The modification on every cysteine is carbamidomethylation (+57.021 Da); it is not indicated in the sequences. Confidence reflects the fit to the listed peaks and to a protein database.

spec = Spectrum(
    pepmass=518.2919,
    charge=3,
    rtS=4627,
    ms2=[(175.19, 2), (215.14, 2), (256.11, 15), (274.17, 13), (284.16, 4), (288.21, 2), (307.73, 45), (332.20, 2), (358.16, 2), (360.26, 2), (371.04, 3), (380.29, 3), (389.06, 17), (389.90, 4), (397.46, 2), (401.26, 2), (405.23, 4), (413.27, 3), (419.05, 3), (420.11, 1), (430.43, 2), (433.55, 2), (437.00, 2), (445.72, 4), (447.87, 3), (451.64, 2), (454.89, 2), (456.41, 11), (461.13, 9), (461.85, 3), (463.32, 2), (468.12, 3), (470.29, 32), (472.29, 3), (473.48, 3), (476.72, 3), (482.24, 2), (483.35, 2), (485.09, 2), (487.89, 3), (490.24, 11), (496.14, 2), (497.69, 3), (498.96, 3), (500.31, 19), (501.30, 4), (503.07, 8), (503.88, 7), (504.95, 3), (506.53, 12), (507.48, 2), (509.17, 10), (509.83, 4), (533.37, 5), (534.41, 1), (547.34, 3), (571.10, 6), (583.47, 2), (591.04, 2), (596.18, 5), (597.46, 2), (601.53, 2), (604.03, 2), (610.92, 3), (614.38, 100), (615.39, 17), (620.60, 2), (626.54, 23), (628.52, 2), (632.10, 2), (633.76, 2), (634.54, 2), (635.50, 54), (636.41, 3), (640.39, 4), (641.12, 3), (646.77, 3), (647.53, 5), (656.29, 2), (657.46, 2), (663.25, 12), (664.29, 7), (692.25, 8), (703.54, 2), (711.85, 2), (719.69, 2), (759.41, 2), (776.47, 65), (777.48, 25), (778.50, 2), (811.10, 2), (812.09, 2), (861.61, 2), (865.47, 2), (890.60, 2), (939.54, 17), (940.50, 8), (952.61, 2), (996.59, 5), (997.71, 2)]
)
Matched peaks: 614.38 = y6, 307.73 = y6^2, 890.60 = y8 +LY, 663.25 = b5, 332.20 = b5^2, 776.47 = b6 +L, 939.54 = b7 +Y, 470.29 = b7^2, 413.27 = y4-17, 500.31 = y5-17, 389.06 = b6^2 or y7^2, 615.39 = y6 M+1, 940.50 = b7 M+1
Proposed peptides: {"KLEYELYPSVIAK": 0.98}
Modifications: none | Molecular formula: C74H117N15O21 | Monoisotopic mass: 1551.8548 Da | Explained intensity: 46% | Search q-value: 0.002 | Source protein: Phosphoribosylglycinamide formyltransferase (purN, P65897) | Protein's organism: Staphylococcus aureus | Neutral mass: 1551.854 Da

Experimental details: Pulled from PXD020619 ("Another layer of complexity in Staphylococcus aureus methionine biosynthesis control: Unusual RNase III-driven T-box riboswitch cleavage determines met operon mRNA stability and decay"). Species sampled: Staphylococcus aureus subsp. aureus str. Newman. The digest was prepared with trypsin. Peptide fragmentation: CID. Fragment m/z values are accurate only to about 0.5.